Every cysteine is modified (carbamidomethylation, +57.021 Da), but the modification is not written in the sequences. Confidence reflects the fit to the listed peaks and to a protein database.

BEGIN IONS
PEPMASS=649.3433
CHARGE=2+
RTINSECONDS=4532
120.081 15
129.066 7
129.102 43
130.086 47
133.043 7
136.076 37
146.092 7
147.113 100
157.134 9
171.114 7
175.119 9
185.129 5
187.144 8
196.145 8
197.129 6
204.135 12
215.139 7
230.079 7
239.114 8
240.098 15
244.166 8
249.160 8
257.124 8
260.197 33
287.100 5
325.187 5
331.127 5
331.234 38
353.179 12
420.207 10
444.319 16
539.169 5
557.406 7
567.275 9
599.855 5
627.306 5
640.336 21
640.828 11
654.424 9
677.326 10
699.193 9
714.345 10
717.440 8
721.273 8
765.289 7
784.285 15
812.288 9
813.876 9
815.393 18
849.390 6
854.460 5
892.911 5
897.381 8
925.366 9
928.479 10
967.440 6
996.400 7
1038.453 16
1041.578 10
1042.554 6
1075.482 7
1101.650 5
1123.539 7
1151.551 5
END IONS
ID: QQLLTFFSEGK
P(correct): 0.99
Mods: none | Molecular formula: C60H92N14O18 | Error: +0.5 ppm | Matched intensity: 46% | Source protein: A disintegrin and metalloproteinase with thrombospondin motifs 13 (adamts13, A0A8C4IU10) | Residues: 250-260 | Protein's organism: Dicentrarchus labrax | Order taken from the database: S8-E9
Fragment annotation:
120.081	immonium F
129.102	y1-H2O
130.086	y1-NH3
147.113	y1
187.144	internal LT-CO
197.129	internal LT-H2O
204.135	y2
215.139	internal LT
239.114	b2-H2O
240.098	b2-NH3
257.124	b2
353.179	b3-NH3
420.207	y4
567.275	y5
640.336	prec-H2O++
640.828	prec-NH3++
714.345	y6
815.393	y7
928.479	y8

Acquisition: The sample derives from Dicentrarchus labrax. Digestion was done with trypsin. Spectra from Orbitrap Exploris 480.